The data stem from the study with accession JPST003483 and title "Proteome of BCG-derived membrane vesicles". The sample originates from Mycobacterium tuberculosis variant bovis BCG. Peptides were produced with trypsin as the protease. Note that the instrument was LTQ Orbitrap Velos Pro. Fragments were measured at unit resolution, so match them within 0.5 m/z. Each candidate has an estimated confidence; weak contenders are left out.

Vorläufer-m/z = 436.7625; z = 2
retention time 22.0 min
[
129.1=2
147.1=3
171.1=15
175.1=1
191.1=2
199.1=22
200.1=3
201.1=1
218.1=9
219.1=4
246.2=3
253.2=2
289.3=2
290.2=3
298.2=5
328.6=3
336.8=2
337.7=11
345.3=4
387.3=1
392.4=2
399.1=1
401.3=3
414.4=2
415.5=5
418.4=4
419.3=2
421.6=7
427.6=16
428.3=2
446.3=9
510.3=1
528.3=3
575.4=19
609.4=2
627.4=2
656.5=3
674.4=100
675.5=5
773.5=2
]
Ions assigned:
246.2  y2 +AR
345.3  y3 +V
446.3  y4 +T
575.4  y5 +E
674.4  y6 +V
337.7  y6 2+
773.5  y7 +V
199.1  b2 +VV
298.2  b3 +V
528.3  b5 +ET
627.4  b6 +V
656.5  y6-H2O
510.3  b5-H2O
609.4  b6-H2O
171.1  a2
427.6  parent-H2O 2+
675.5  y6 13C
Peptide call: VVVETVAR [almost certain]
Modified residues: none | Molecular formula: C38H69N11O12 | Explained intensity: 77% | Bonds covered: 6 of 7 | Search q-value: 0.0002 | Observed mass: 871.510 Da | Order taken from the database: A7-R8